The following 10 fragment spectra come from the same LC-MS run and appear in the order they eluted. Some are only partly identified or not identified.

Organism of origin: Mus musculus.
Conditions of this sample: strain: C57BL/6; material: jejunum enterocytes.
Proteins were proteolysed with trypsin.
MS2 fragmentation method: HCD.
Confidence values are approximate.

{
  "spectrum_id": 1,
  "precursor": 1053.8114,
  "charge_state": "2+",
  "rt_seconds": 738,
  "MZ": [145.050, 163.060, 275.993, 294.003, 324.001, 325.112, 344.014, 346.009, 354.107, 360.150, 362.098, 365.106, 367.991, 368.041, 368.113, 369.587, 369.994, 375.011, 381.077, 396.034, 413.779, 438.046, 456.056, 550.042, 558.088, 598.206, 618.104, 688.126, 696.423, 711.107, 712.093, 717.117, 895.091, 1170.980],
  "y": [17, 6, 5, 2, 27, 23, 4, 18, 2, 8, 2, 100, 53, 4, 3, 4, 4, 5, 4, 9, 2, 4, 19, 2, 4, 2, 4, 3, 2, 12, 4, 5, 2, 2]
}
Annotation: none made
Sequences that fit: no reliable match

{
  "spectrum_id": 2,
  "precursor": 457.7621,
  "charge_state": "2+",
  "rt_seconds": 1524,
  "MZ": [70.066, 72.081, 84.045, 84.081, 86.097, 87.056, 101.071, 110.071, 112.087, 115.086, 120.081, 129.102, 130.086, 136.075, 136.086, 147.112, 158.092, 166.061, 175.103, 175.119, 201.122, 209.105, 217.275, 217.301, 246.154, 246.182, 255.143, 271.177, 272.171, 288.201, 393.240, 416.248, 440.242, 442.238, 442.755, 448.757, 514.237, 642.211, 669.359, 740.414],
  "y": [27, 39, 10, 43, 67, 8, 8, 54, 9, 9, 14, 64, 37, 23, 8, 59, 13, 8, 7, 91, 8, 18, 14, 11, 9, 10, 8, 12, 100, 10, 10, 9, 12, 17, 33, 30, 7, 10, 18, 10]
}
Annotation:
| m/z | ion |
|---|---|
| 175.119 | y1 +R |
| 288.201 | y2 +L |
| 442.238 | b4 |
| 740.414 | b7 +QGL |
| 158.092 | y1-NH3 |
| 271.177 | y2-NH3 |
| 448.757 | prec-H2O^2 |
| 70.066 | imm(P) |
| 84.045 | imm(Q-NH3) |
| 86.097 | imm(L/I) |
| 101.071 | imm(Q) |
| 112.087 | imm(R-NH3) |
Sequences that fit:
- TSPRQGLR	45%

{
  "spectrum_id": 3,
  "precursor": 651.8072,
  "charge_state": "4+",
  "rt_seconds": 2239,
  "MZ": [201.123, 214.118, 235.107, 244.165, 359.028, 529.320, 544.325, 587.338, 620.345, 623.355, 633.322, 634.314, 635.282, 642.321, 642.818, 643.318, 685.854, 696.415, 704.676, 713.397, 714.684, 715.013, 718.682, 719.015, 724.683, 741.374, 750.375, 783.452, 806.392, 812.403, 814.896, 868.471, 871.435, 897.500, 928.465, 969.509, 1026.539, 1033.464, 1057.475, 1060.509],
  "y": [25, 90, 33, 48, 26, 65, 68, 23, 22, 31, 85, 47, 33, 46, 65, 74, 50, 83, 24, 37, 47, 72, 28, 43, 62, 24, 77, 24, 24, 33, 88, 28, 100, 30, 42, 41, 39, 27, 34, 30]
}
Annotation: none made
Sequences that fit: not identified

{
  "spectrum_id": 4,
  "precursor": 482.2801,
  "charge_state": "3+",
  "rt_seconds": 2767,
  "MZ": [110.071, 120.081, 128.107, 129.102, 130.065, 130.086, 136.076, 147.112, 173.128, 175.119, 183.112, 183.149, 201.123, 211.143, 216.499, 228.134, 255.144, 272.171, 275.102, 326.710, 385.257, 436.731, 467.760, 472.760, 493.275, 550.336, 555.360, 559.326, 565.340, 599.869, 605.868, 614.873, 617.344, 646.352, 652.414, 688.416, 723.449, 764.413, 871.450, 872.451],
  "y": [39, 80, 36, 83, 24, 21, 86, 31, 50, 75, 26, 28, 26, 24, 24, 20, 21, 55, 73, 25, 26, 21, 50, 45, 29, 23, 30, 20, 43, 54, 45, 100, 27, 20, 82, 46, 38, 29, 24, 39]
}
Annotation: none made
Sequences that fit: unassigned

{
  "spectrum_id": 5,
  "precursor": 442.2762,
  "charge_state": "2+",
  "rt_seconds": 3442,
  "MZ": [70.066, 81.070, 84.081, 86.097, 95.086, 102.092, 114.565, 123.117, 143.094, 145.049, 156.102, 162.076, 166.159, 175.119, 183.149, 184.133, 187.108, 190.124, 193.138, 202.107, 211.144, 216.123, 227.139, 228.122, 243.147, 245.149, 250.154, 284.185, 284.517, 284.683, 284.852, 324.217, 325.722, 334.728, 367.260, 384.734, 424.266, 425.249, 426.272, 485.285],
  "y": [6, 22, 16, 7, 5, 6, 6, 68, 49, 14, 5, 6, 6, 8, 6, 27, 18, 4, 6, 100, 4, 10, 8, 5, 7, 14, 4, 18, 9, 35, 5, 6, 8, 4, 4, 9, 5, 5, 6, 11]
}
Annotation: none made
Sequences that fit: not identified

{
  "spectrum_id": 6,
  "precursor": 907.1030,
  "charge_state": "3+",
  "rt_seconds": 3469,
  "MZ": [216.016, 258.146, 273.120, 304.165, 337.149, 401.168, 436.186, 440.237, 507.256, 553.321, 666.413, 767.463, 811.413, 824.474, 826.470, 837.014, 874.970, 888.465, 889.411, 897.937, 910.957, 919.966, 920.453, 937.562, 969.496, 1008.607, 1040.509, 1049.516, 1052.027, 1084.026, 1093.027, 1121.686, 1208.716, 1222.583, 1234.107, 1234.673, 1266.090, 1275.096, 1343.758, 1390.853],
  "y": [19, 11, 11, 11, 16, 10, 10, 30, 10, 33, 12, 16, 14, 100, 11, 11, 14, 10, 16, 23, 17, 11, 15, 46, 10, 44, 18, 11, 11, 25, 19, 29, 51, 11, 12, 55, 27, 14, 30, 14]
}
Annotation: none made
Sequences that fit: no confident match

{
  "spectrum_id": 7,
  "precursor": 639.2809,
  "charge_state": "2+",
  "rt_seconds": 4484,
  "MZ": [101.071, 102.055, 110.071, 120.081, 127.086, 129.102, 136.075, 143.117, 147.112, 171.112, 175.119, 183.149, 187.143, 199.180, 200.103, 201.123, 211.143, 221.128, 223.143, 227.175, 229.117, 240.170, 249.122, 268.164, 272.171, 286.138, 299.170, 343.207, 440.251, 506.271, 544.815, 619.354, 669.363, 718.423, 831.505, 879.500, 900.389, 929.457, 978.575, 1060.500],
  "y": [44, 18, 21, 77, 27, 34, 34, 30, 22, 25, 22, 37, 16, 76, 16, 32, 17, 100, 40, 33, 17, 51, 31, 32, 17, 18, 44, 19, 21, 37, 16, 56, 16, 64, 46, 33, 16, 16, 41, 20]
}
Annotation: none made
Sequences that fit: no confident match
Part of the spectrum fits: VAQFLVIYAPR (2+), giving b2 171.112, y1 175.119, y2 272.171, b3 299.170, y3 343.207, y4 506.271, y5 619.354, y6 718.423, y7 831.505, y8 978.575

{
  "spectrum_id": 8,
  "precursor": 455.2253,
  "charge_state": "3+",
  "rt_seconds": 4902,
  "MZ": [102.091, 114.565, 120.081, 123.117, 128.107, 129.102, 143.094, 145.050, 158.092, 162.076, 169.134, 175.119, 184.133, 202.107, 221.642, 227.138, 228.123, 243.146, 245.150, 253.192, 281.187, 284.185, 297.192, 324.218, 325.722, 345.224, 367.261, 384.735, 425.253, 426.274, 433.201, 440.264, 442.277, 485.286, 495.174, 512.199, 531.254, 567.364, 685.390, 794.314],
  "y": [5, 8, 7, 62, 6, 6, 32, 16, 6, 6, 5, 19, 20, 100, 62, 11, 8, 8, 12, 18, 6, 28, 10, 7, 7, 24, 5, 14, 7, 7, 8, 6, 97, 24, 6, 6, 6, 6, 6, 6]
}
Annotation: none made
Sequences that fit: no confident match

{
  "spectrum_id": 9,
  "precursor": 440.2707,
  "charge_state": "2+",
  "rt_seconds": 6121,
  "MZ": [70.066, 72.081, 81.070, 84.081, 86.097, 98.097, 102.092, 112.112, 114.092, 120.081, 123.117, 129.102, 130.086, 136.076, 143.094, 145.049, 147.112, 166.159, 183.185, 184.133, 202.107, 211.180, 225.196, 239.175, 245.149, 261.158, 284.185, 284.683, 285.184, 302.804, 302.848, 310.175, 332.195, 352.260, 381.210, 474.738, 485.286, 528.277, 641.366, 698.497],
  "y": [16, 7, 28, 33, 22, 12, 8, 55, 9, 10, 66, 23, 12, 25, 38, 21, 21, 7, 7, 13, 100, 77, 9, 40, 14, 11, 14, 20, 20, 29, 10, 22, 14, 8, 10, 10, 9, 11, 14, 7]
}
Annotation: none made
Sequences that fit: unassigned

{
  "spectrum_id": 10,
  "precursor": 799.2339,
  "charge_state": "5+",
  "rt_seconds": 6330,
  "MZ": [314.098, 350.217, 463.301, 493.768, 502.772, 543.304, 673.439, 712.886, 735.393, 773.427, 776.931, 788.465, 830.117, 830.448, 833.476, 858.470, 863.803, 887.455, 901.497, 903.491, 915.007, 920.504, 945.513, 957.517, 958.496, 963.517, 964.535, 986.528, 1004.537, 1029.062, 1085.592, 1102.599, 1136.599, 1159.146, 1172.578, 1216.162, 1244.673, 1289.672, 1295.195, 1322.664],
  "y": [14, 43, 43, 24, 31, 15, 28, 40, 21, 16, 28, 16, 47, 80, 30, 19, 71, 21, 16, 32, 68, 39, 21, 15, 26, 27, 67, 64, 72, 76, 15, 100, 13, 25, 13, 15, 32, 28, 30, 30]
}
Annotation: none made
Sequences that fit: no reliable match